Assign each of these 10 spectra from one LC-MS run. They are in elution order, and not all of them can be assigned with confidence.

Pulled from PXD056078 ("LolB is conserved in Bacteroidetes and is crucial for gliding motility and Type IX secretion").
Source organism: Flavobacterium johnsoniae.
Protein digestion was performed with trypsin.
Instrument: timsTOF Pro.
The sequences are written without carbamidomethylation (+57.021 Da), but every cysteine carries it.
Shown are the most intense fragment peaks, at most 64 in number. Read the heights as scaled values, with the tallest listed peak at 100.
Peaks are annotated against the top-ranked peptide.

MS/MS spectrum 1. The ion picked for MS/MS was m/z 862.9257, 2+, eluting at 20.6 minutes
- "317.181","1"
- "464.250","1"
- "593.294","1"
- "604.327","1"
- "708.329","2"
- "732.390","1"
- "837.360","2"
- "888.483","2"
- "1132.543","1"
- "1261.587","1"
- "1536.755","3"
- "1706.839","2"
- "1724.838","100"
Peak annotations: y6 at 604.327 | y7 +Q at 732.390 | y9 +GV at 888.483 | y11 +DE at 1132.543 | y12 +E at 1261.587 | y14 +KF at 1536.755 | b3 +TSK at 317.181 | b4 +F at 464.250 | b5 +E at 593.294 | b6 +D at 708.329 | b7 +E at 837.360 | precursor at 1724.838
Ranking: {"TSKFEDEGVQVETGAK": "90%"}
Mods: none
Chemical formula: C73H117N19O29
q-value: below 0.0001
Measured neutral mass: 1723.837 Da

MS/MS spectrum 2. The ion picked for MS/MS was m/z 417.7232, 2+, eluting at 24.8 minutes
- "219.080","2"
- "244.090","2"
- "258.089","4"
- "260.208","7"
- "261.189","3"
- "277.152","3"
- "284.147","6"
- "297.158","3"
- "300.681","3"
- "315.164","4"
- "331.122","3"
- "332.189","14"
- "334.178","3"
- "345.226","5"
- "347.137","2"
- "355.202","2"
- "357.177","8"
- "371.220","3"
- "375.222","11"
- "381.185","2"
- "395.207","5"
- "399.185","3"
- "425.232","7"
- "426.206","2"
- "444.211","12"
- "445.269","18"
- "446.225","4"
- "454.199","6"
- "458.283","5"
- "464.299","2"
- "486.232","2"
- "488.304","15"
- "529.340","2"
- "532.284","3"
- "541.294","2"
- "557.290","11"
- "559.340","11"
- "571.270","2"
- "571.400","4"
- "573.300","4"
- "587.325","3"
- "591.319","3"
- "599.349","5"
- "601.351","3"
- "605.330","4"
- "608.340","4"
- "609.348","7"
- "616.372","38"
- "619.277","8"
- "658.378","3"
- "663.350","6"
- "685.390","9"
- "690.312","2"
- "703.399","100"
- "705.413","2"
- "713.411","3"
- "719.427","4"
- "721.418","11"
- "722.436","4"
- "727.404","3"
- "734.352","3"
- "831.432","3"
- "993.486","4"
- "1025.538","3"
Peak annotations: y3 +DLK at 375.222 | y4 +L at 488.304 | y5 +A at 559.340 | y6 +G at 616.372 | y7 +S at 703.399 | b2 +MS at 219.080 | b4 +GA at 347.137 | y6-NH3 at 599.349 | y7-H2O at 685.390 | b3-H2O at 258.089 | int(GALD) at 357.177
Ranking: {"MSGALDLK": "98%"}
Mods: none
Chemical formula: C35H63N9O12S
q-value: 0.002
Measured neutral mass: 833.432 Da

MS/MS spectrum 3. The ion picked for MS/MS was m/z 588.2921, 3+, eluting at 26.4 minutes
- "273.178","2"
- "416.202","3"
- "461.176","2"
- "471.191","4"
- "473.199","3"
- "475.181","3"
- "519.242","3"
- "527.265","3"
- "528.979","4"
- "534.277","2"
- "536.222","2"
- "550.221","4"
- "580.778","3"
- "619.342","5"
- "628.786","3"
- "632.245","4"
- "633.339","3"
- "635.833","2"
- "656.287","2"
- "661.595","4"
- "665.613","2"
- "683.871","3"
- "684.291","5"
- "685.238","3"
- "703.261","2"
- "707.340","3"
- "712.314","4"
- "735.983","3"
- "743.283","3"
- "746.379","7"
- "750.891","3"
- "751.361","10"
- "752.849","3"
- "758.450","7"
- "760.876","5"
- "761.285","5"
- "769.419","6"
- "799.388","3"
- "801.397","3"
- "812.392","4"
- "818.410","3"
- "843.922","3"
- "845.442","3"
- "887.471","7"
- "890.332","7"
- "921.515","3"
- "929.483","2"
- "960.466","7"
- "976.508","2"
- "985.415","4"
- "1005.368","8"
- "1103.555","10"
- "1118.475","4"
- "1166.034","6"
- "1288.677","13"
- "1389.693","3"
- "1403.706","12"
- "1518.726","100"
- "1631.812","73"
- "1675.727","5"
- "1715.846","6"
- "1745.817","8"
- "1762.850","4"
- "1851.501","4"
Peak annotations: y7 at 758.450 | y8 +E at 887.471 | y10 +SE at 1103.555 | y12 +GK at 1288.677 | y13 +D at 1403.706 | y14 +D at 1518.726 | y15 +I at 1631.812 | b4 at 475.181 | y12-H2O++ at 635.833 | y14-NH3++ at 751.361 | precursor at 1762.850
Ranking: {"MIDDGKSEEEINLAAK": "90%"}
Mods: none
Chemical formula: C73H123N19O29S
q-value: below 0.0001
Measured neutral mass: 1761.854 Da

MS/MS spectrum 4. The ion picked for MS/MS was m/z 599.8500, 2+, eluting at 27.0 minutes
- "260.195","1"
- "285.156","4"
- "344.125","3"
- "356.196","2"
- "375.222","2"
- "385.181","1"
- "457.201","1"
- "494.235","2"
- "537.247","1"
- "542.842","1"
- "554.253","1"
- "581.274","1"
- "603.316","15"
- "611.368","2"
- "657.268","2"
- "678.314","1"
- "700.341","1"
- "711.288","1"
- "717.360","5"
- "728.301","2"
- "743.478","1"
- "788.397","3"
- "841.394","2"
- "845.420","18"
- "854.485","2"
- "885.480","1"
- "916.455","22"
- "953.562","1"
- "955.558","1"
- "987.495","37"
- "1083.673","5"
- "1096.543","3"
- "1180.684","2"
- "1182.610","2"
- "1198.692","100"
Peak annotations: y10 at 1083.673 | y5-NH3 at 611.368 | y8-NH3 at 854.485 | y9-NH3 at 953.562 | precursor at 1198.692
Ranking: {"DLVGSVTRPVR": "60%", "anything else": "40%"}
Measured neutral mass: 1197.685 Da

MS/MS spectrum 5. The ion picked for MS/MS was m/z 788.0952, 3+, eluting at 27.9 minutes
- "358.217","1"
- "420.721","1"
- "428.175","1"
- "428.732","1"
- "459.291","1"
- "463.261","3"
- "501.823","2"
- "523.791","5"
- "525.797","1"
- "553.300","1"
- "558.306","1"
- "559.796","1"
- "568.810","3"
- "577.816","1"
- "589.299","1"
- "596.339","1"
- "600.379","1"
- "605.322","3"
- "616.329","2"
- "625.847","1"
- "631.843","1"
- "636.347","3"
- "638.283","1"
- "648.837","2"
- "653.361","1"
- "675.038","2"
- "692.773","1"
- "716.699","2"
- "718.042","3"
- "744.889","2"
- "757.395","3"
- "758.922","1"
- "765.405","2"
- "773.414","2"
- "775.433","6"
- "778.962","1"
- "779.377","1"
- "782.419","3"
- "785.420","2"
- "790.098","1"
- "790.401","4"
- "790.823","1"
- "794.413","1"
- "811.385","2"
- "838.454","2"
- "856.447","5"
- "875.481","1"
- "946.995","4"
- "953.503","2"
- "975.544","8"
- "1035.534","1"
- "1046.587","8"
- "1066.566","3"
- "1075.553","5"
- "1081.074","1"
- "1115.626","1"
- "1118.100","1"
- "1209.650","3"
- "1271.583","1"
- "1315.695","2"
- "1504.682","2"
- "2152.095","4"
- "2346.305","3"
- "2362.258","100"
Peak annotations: y7 at 775.433 | y9 +TV at 975.544 | y10 +A at 1046.587 | y10++ at 523.791 | y11 +Y at 1209.650 | y11++ at 605.322 | y12++ +S at 648.837 | y18++ at 946.995 | y20++ +EK at 1075.553 | b7 at 785.420 | b8 +A at 856.447 | b8++ at 428.732 | b9 +P at 953.503 | b14++ at 744.889 | b15++ +V at 794.413 | y20-H2O++ at 1066.566 | b6-H2O at 653.361 | b8-H2O at 838.454 | b11-NH3++ at 568.810 | precursor-NH3+++ at 782.419 | precursor at 2362.258
Ranking: {"IVEKSNNAPISYATVSLKENGK": "99%"}
Mods: none
Chemical formula: C103H172N28O35
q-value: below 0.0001
Measured neutral mass: 2361.264 Da

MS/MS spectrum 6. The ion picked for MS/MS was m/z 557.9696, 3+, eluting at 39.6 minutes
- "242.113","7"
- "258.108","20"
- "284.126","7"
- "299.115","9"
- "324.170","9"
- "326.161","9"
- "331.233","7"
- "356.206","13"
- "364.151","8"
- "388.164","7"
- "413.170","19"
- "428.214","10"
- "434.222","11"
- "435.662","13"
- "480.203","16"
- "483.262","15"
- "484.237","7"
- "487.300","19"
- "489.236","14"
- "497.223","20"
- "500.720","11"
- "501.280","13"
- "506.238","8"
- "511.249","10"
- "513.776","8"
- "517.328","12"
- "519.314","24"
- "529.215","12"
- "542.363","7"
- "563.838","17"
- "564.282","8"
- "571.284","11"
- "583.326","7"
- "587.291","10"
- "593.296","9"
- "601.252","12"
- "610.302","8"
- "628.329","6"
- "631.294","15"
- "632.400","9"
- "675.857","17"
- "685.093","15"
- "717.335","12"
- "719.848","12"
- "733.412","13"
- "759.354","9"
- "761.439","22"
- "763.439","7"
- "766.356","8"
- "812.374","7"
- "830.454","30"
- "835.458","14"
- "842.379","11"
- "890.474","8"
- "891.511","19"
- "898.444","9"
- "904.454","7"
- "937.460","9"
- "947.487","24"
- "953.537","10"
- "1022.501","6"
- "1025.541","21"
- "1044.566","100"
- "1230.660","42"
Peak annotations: y3 +AIK at 331.233 | y5 +TS at 519.314 | y6 +I at 632.400 | y7 +E at 761.439 | y8 +E at 890.474 | y10 +PG at 1044.566 | b4 at 428.214 | b6 +TV at 628.329 | y10-H2O++ at 513.776 | b5-H2O at 511.249 | int(PGE) at 284.126
Ranking: {"GQEITVPGEEITSAIK": "99%"}
Mods: none
Chemical formula: C72H122N18O27
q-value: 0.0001
Measured neutral mass: 1670.887 Da

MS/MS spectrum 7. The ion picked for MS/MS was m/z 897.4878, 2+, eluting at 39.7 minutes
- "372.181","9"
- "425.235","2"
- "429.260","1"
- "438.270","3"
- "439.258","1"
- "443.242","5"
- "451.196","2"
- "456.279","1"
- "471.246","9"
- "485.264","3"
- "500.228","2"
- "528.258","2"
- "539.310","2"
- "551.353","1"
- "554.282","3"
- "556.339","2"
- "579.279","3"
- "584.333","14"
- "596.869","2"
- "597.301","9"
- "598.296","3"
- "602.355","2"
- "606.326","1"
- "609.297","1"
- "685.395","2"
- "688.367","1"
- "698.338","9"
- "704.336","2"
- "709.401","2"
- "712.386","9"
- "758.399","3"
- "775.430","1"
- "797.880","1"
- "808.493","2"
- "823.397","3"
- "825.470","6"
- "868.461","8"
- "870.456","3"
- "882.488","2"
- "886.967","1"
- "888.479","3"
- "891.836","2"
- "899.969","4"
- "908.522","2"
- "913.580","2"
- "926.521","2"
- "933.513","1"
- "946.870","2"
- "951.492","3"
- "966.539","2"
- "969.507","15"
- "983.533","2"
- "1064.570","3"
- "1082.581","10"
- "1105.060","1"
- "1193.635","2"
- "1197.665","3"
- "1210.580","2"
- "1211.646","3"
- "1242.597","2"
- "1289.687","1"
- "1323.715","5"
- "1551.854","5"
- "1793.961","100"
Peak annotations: y5 at 597.301 | y6 +T at 698.338 | y8 +GL at 868.461 | y9 +T at 969.507 | y10 +L at 1082.581 | y12 +IQ at 1323.715 | y14 +EV at 1551.854 | b3 +IEE at 372.181 | b4 +V at 471.246 | b5 +I at 584.333 | b6 +Q at 712.386 | b7 +L at 825.470 | b8 +T at 926.521 | b9 +G at 983.533 | b11 +LT at 1197.665 | y5-H2O at 579.279 | y9-H2O at 951.492 | y10-H2O at 1064.570 | y11-NH3 at 1193.635 | b8-H2O at 908.522 | a5 at 556.339 | precursor-H2O++ at 888.479 | precursor at 1793.961 | int(PESH) at 451.196 | int(IQLT) at 456.279
Ranking: {"IEEVIQLTGLTPESHK": "99%"}
Mods: none
Chemical formula: C79H132N20O27
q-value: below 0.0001
Measured neutral mass: 1792.961 Da

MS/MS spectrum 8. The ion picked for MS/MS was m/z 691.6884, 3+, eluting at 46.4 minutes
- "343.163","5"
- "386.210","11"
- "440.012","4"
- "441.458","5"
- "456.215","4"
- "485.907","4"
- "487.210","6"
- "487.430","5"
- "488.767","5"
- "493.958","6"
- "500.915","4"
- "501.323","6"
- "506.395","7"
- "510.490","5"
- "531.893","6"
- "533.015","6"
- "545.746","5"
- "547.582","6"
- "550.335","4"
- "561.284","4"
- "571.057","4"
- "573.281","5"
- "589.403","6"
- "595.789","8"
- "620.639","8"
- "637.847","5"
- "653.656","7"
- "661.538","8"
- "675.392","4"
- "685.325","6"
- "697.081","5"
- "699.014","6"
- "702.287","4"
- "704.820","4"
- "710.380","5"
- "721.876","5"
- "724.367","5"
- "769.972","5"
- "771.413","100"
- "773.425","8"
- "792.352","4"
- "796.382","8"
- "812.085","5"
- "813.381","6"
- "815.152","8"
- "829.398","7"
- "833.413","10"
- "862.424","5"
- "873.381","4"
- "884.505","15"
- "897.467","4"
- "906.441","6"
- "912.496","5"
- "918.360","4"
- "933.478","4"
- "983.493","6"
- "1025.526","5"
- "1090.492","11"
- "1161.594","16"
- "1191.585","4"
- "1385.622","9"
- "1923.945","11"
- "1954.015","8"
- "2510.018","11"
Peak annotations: y4 at 561.284 | y6 +PI at 771.413 | y6++ at 386.210 | y7 +I at 884.505 | b10 at 1090.492 | b10++ at 545.746 | b8-H2O at 829.398 | int(VDQ) at 343.163
Ranking: {"FFASHGTVDQVIPIEWAR": "60%", "anything else": "40%"}
Measured neutral mass: 2072.043 Da

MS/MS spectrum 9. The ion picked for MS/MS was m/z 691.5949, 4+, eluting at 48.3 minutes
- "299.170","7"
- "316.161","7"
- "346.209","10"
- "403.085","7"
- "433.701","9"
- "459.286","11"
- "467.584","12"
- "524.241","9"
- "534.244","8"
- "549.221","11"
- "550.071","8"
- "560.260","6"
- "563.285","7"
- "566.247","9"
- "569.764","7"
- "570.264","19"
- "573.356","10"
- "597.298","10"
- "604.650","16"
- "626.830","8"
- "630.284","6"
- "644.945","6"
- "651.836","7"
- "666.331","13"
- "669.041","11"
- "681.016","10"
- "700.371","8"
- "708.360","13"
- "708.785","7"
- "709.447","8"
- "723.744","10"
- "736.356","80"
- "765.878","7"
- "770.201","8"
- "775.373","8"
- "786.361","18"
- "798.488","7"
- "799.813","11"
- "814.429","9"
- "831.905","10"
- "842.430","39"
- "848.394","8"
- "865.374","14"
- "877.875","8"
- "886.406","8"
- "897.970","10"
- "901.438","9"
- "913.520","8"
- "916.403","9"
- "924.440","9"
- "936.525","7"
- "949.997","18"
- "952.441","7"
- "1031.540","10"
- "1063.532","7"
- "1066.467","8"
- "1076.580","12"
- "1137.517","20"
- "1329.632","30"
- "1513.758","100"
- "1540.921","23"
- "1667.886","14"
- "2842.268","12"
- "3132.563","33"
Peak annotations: y3 +AQK at 346.209 | y4 +I at 459.286 | y6 +HI at 709.447 | y11++ at 626.830 | y12++ +F at 700.371 | y13 +N at 1513.758 | y15++ +GI at 842.430 | y16+++ +Q at 604.650 | y17++ +S at 949.997 | b5 at 566.247 | b7 +VA at 736.356 | b9 +ES at 952.441 | b11 +QG at 1137.517 | y16-NH3++ at 897.970 | b11-H2O++ at 560.260 | a9 at 924.440 | int(QGI) at 299.170
Ranking: {"EHLADVAESQGINFEDDALHIIAQK": "99%"}
Mods: none
Chemical formula: C120H187N33O42
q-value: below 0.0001
Measured neutral mass: 2762.350 Da

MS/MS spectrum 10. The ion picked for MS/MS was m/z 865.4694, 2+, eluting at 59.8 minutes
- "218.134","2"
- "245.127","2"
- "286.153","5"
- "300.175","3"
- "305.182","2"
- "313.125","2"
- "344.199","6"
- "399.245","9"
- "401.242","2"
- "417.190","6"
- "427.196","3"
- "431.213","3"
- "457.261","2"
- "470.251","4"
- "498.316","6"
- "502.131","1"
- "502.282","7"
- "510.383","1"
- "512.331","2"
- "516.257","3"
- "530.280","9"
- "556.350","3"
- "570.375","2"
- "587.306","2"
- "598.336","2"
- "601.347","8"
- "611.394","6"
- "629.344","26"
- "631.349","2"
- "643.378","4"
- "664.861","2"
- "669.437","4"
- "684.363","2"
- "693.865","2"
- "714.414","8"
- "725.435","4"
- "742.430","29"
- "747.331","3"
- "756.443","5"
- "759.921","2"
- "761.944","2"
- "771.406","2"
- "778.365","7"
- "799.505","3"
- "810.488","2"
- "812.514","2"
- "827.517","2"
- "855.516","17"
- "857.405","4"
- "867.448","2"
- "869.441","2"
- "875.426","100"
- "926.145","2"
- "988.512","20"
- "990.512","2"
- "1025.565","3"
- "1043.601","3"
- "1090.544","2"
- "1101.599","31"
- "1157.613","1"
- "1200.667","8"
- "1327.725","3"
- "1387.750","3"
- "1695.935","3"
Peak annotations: y3 +ASK at 305.182 | y7 at 778.365 | y8 +P at 875.426 | y9 +L at 988.512 | y10 +I at 1101.599 | y11 +V at 1200.667 | y12++ +W at 693.865 | b2 +ML at 245.127 | b3 +V at 344.199 | b4 +W at 530.280 | b5 +V at 629.344 | b6 +I at 742.430 | b7 +L at 855.516 | y8-H2O at 857.405 | a4 at 502.282 | a7 at 827.517 | int(VW) at 286.153
Ranking: {"MLVWVILPPNFDASK": "99%"}
Mods: none
Chemical formula: C83H128N18O20S
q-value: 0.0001
Measured neutral mass: 1728.924 Da
Further peaks fit a co-eluting peptide: TSLVEGVENILNLQAK (2+, m/z 864.47): b4 at 401.242 | b6 at 587.306 | y7 at 799.505 | y12 at 1327.725